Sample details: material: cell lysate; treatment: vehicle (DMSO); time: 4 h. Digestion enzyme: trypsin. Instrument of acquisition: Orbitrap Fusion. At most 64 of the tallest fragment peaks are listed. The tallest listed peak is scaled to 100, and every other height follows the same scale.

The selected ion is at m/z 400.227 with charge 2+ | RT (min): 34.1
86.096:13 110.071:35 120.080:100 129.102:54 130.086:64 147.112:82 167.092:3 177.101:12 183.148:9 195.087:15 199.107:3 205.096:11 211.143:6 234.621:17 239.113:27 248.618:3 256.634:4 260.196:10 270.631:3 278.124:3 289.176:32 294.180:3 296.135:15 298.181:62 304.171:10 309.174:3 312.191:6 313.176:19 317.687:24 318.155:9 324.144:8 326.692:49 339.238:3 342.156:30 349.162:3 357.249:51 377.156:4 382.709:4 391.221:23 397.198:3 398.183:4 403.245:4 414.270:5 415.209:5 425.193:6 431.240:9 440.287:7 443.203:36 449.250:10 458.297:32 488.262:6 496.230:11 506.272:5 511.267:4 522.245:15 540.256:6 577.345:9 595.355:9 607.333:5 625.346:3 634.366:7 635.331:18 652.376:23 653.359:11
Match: FGHTPIK [0.99]
Modifications: none; Formula: C38H58N10O9; Calculated monoisotopic mass: 798.4388 Da; Bond coverage: 6 of 6; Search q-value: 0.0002; Residues the ladder does not order: none
Peak annotations: imm(L/I) = 86.096, imm(H) = 110.071, imm(F) = 120.080, y1-H2O = 129.102, y1-NH3 = 130.086, y1 = 147.112, GH-CO internal = 167.092, a2 = 177.101, PI-CO internal = 183.148, GH internal = 195.087, TP internal = 199.107, b2 = 205.096, PI internal = 211.143, HT internal = 239.113, y2 = 260.196, b5^2 = 270.631, GHT-H2O internal = 278.124, y5-H2O^2 = 289.176, TPI-H2O internal = 294.180, GHT internal = 296.135, y5^2 = 298.181, TPI internal = 312.191, y6-H2O^2 = 317.687, b3-H2O = 324.144, y6^2 = 326.692, y3-H2O = 339.238, b3 = 342.156, y3 = 357.249, p-H2O^2 = 391.221, a4 = 415.209, b4-H2O = 425.193, y4-H2O = 440.287, b4 = 443.203, HTPI internal = 449.250, y4 = 458.297, b5-H2O = 522.245, b5 = 540.256, y5-H2O = 577.345, y5 = 595.355, y6-H2O = 634.366, b6-H2O = 635.331, y6 = 652.376